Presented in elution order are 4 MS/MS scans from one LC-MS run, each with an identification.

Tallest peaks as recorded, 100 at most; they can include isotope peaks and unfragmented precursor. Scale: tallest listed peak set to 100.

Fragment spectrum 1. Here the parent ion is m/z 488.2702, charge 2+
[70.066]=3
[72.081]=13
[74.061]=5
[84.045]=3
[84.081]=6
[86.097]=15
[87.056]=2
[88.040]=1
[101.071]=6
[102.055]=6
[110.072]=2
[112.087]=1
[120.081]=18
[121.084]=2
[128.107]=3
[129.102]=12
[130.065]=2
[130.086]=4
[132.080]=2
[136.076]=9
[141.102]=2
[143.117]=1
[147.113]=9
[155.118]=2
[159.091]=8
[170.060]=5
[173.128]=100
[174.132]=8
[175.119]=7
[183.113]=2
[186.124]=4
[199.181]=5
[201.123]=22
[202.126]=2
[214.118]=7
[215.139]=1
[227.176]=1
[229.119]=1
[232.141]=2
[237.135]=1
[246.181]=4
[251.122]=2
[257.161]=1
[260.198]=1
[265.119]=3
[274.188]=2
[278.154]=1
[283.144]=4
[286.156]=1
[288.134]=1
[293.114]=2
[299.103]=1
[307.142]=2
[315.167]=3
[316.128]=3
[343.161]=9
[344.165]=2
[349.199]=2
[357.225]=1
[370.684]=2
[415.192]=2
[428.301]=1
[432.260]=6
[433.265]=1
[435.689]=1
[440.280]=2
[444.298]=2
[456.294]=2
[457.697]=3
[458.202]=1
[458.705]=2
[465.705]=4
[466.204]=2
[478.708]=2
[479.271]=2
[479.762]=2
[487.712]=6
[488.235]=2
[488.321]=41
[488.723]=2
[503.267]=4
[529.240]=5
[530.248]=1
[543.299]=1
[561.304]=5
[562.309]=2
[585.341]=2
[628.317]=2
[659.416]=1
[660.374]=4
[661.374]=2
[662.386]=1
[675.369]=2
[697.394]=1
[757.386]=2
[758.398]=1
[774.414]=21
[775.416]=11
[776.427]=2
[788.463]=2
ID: TVNVEWVK picked at isotope +1 (0.99)
Interpreted peaks: 72.081 -> imm V, 74.061 -> a1, 84.045 -> imm E-H2O, 84.081 -> imm K-NH3, 87.056 -> imm N, 102.055 -> imm E, 129.102 -> y1-H2O, 130.086 -> y1-NH3, 147.113 -> y1, 159.091 -> imm W, 173.128 -> a2, 174.132 -> a2+i, 183.113 -> b2-H2O, 186.124 -> int. VN-CO, 201.123 -> b2, 202.126 -> b2+i, 214.118 -> int. VN, 229.119 -> int. VE, 246.181 -> y2, 286.156 -> int. WV, 288.134 -> int. EW-CO, 315.167 -> b3, 316.128 -> int. EW, 343.161 -> int. NVE, 344.165 -> int. NVE+i, 432.260 -> y3, 433.265 -> y3+i, 529.240 -> int. NVEW, 530.248 -> int. NVEW+i, 561.304 -> y4, 562.309 -> y4+i, 660.374 -> y5, 661.374 -> y5+i, 757.386 -> y6-NH3, 774.414 -> y6, 775.416 -> y6+i

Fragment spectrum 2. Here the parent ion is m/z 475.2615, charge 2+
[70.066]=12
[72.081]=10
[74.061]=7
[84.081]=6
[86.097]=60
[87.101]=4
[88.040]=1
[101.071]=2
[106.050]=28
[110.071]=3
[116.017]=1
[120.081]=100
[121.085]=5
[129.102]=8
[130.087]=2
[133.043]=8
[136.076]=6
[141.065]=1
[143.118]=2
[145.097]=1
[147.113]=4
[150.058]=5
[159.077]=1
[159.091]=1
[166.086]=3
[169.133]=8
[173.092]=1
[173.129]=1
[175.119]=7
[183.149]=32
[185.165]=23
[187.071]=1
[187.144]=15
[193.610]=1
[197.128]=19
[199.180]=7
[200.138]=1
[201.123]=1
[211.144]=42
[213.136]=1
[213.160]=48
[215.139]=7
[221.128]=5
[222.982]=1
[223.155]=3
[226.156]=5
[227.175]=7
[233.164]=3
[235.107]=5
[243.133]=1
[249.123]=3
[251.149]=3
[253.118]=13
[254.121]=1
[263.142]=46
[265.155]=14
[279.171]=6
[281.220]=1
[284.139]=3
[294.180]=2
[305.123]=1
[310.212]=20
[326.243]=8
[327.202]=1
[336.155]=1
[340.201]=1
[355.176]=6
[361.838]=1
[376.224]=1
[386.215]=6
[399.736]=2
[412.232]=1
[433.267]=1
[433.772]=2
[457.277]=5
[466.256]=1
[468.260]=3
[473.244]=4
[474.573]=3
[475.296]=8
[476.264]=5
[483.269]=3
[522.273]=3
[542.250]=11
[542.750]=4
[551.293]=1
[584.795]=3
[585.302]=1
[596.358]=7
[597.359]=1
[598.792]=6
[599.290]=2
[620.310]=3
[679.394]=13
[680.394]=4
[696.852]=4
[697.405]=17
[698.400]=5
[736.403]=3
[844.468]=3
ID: KPWALTFS (0.98)
Interpreted peaks: 70.066 -> imm P, 74.061 -> imm T, 84.081 -> imm K-NH3, 86.097 -> imm L/I, 87.101 -> imm L/I+i, 88.040 -> y1-H2O, 106.050 -> y1, 120.081 -> imm F, 121.085 -> imm F+i, 159.091 -> imm W, 226.156 -> b2, 235.107 -> y2-H2O, 253.118 -> y2, 254.121 -> y2+i, 336.155 -> y3-H2O, 340.201 -> b6-H2O^2, 355.176 -> int. PWA, 412.232 -> b3, 466.256 -> parent-H2O^2, 468.260 -> int. PWAL, 483.269 -> b4, 596.358 -> b5, 597.359 -> b5+i, 679.394 -> b6-H2O, 680.394 -> b6-H2O+i, 697.405 -> b6, 844.468 -> b7

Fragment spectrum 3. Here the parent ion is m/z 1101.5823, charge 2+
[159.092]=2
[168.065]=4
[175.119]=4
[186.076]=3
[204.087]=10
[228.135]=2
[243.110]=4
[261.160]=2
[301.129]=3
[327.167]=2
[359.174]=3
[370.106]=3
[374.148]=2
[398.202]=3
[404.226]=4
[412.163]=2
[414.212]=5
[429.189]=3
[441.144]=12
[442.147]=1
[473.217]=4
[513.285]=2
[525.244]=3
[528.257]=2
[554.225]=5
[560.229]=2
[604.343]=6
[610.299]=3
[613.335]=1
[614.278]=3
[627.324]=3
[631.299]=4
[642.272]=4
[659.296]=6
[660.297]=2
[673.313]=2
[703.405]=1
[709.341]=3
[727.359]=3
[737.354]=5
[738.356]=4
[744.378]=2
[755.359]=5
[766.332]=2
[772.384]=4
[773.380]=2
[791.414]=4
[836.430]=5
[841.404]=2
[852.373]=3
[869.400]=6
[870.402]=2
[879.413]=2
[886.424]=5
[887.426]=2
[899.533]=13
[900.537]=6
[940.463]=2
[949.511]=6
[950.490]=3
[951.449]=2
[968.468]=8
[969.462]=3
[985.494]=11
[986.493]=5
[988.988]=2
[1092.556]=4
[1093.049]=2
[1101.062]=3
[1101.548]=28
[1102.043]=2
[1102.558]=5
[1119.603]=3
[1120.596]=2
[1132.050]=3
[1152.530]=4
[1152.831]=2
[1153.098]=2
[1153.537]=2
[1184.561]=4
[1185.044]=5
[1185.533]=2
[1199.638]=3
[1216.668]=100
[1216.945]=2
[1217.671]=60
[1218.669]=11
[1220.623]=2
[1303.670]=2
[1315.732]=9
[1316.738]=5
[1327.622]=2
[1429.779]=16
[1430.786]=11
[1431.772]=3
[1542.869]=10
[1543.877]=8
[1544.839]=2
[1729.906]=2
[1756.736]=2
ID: VMQNWLNVPGYPVVTVTQR picked at isotope +1 (0.99)
Interpreted peaks: 159.092 -> imm W, 175.119 -> y1, 228.135 -> int. LN, 243.110 -> int. QN, 301.129 -> int. NW, 359.174 -> b3, 374.148 -> int. MQN, 404.226 -> y3, 414.212 -> int. NWL, 429.189 -> int. QNW, 473.217 -> b4, 513.285 -> int. WLNV, 528.257 -> int. NWLN, 560.229 -> int. MQNW, 604.343 -> y5, 613.335 -> int. PGYPVV, 631.299 -> a5, 642.272 -> b5-NH3, 659.296 -> b5, 660.297 -> b5+i, 703.405 -> y6, 755.359 -> b6-NH3, 772.384 -> b6, 869.400 -> b7-NH3, 870.402 -> b7-NH3+i, 886.424 -> b7, 887.426 -> b7+i, 899.533 -> y8, 900.537 -> y8+i, 968.468 -> b8-NH3, 985.494 -> b8, 986.493 -> b8+i, 1092.556 -> parent-NH3^2, 1093.049 -> parent-NH3^2+i, 1119.603 -> y10, 1199.638 -> y11-NH3, 1216.668 -> y11, 1217.671 -> y11+i, 1218.669 -> y11+2i, 1315.732 -> y12, 1316.738 -> y12+i, 1429.779 -> y13, 1430.786 -> y13+i, 1542.869 -> y14, 1543.877 -> y14+i

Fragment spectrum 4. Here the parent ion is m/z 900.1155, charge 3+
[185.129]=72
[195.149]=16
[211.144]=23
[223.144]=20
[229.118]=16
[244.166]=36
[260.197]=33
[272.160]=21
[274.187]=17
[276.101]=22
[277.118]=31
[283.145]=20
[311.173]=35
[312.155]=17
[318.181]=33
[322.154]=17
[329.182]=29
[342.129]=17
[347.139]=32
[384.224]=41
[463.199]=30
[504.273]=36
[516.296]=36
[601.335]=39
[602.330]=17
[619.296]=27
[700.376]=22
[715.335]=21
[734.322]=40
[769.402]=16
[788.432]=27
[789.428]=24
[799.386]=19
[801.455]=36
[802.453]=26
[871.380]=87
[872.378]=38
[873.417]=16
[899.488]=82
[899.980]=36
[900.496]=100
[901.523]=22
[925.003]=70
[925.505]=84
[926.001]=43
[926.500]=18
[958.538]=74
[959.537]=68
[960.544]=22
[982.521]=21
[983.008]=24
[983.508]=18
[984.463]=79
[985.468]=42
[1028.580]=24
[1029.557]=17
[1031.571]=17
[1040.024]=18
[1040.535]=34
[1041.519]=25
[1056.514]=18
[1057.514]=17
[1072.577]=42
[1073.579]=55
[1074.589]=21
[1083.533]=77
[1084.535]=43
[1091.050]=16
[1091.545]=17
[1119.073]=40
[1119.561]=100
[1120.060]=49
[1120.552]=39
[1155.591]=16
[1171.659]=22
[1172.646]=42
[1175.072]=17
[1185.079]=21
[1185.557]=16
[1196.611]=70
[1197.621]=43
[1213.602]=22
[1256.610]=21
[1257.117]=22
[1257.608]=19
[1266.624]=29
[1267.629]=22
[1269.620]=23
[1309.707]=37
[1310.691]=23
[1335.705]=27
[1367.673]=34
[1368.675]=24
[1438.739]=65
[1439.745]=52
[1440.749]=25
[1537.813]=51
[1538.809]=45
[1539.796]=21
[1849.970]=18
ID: AISGMGTDDPTLVEILVIHDDDEIK picked at isotope +2 (0.99)
Interpreted peaks: 185.129 -> b2, 244.166 -> a3, 260.197 -> y2, 272.160 -> b3, 276.101 -> int. SGM, 311.173 -> b4-H2O, 329.182 -> b4, 347.139 -> int. GMGT, 504.273 -> y4, 619.296 -> y5, 734.322 -> y6, 769.402 -> y13^2, 871.380 -> y7, 872.378 -> y7+i, 925.003 -> y16^2, 925.505 -> y16^2+i, 926.001 -> y16^2+2i, 926.500 -> y16^2+3i, 982.521 -> y17^2, 984.463 -> y8, 985.468 -> y8+i, 1040.024 -> y18^2, 1083.533 -> y9, 1084.535 -> y9+i, 1119.073 -> y20^2, 1196.611 -> y10, 1197.621 -> y10+i, 1256.610 -> y23^2, 1257.117 -> y23^2+i, 1257.608 -> y23^2+2i, 1266.624 -> b24-H2O^2, 1309.707 -> y11, 1438.739 -> y12, 1439.745 -> y12+i, 1440.749 -> y12+2i, 1537.813 -> y13, 1538.809 -> y13+i

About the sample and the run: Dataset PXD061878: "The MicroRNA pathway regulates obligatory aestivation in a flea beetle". In terms of species, the sample is from Psylliodes chrysocephalus. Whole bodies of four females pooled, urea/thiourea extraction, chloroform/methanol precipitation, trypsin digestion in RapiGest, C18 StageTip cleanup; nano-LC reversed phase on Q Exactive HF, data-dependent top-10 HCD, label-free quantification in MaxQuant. Recorded for this sample: material: whole body, adult females (pool of 4). Enzymatic digestion was performed using trypsin. Fragmentation used: HCD.